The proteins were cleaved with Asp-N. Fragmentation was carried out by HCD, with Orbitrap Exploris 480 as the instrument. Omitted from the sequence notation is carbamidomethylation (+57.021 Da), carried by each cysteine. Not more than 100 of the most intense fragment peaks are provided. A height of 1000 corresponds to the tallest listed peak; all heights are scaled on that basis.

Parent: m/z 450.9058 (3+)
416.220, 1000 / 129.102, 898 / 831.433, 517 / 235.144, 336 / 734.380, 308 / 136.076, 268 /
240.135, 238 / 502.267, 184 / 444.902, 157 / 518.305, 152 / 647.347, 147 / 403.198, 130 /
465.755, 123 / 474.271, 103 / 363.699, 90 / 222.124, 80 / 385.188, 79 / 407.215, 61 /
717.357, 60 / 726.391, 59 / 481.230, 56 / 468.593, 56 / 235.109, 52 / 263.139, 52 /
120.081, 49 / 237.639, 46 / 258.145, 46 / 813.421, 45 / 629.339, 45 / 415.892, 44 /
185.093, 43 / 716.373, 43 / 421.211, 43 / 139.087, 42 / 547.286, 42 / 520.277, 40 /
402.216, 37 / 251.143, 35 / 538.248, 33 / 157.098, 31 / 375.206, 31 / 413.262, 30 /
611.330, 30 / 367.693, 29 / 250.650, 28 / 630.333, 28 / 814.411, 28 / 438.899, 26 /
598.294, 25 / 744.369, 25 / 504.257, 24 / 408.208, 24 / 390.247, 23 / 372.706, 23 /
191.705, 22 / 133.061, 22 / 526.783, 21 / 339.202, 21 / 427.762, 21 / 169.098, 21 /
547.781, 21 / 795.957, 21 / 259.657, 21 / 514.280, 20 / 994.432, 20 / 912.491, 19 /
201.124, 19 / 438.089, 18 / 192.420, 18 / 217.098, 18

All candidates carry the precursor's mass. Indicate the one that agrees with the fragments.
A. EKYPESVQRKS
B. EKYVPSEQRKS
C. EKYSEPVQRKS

Answer B: EKYVPSEQRKS. Matches among the b and y ions: 9 for A, 14 for B and 9 for C.

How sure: 0.99
Ion assignments: y7^2 at 416.220, y7 at 831.433, int YV-CO at 235.144, y6 at 734.380, imm(Y) at 136.076, b2-H2O at 240.135, b4-H2O at 502.267, parent-H2O^3 at 444.902, y4 at 518.305, y5 at 647.347, b3-H2O at 403.198, y8^2 at 465.755, y7-H2O^2 at 407.215, y6-NH3 at 717.357, int PSEQRK at 726.391, int YV at 263.139, b2 at 258.145, y7-H2O at 813.421, y5-H2O at 629.339, int PS at 185.093, y6-H2O at 716.373, b3 at 421.211, y9^2 at 547.286, b4 at 520.277, y4-NH3^2 at 251.143, int PS-CO at 157.098, int QRK at 413.262, y10^2 at 611.330, y6^2 at 367.693, y4-H2O^2 at 250.650, y7-NH3 at 814.411, int PSEQR at 598.294, y3 at 390.247, y4^2 at 259.657, y8-H2O at 912.491